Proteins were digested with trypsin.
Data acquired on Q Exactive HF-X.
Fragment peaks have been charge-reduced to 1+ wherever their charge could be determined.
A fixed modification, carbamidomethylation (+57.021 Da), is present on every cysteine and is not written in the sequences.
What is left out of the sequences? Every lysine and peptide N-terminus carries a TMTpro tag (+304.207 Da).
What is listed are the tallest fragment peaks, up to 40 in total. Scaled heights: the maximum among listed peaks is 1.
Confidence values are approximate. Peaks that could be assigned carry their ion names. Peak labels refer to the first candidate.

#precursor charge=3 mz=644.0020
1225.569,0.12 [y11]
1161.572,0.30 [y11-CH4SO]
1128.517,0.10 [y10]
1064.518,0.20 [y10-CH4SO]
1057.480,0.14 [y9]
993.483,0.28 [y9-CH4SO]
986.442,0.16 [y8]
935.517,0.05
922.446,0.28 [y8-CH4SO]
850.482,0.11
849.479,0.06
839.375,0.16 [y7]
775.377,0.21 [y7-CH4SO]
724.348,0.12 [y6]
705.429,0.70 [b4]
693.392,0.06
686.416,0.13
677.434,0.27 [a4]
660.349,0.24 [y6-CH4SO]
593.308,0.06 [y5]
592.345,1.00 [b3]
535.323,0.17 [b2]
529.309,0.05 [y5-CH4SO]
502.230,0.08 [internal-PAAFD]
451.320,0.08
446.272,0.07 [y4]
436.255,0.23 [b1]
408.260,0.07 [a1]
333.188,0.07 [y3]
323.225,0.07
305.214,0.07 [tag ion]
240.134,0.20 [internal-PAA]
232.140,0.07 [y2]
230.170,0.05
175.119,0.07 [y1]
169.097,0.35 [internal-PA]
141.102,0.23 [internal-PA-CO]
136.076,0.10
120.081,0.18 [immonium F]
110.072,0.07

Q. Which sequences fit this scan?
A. MVGIPAAFDMM(ox)LTGR
Certainty: 0.95

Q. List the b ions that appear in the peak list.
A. b1, b2, b3 and b4.

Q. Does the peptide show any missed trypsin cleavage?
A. No.

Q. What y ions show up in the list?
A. y1, y2, y3, y4, y5, y6, y7, y8, y9, y10 and y11.

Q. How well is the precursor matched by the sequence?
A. We calculate m/z 644.0022, so the error is -0.3 ppm.